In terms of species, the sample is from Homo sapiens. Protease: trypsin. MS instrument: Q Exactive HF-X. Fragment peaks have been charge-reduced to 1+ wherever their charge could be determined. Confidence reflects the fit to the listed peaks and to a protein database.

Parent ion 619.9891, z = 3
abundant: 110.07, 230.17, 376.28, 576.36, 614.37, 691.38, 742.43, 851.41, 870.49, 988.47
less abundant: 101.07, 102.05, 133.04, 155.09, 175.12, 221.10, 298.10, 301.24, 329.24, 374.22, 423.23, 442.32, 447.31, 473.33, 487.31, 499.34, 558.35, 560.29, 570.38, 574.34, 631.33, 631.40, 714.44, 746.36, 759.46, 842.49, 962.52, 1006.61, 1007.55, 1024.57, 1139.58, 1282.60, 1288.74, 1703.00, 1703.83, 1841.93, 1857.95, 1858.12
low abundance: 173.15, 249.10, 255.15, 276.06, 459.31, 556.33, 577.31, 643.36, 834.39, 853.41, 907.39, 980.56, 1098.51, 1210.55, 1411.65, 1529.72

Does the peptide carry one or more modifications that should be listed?
Yes. The peptide carries the following: a TMT 6/10/11-plex tag on the N-terminus, carbamidomethylation on C8 and a TMT 6/10/11-plex tag on K12.

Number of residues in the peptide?
12 amino acid residues.

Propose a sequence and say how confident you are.
[TMT6plex]-VLGDQQHC[Carbamidomethyl]DEAK[TMT6plex] (very high)

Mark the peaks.
immonium H 110.07, b4 614.37, tag ion 230.17, b6 870.49, y4 691.38, y6 988.47, b5 742.43, y1 376.28, y5 851.41, y3 576.36, prec 1857.95, y2 447.31, b1 329.24, b2 442.32, a6 842.49, immonium Q 101.07, b7 1007.55, b9 1282.60, immonium C(cam) 133.04, b3 499.34, a1 301.24, internal-HC[Carbamidomethyl] 298.10, a5 714.44, y3-H2O 558.35, immonium E 102.05, y11 1529.72, b10 1411.65, y7-H2O 1098.51, y5-NH3 834.39, internal-C[Carbamidomethyl]D 276.06

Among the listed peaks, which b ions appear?
b1, b2, b3, b4, b5, b6, b7, b9 and b10.